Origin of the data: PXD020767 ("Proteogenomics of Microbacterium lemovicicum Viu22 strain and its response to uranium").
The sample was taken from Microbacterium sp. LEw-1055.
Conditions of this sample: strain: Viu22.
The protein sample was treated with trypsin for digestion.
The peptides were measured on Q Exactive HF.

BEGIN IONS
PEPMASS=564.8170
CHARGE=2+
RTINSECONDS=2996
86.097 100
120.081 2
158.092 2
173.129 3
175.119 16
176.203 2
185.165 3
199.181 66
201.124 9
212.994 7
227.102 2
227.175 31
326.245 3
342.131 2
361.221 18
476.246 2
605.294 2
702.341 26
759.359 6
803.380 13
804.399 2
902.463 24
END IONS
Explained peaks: 175.12 y1 +R, 361.22 y3 +SV, 476.25 y4 +D, 605.29 y5 +E, 702.34 y6 +P, 803.38 y7 +T, 902.46 y8 +V, 227.18 b2 +II, 326.25 b3 +V, 158.09 y1-17, 199.18 a2, 173.13 internal VT-28, 201.12 internal VT, 227.10 internal PE, 342.13 internal PED, 86.10 imm. L/I
Sequence: IIVTPEDSVR (99%)
Mods: none
Molecular formula: C49H85N13O17
Theoretical neutral mass: 1127.6186 Da
Precursor mass error: +0.7 ppm
Explained intensity: 94%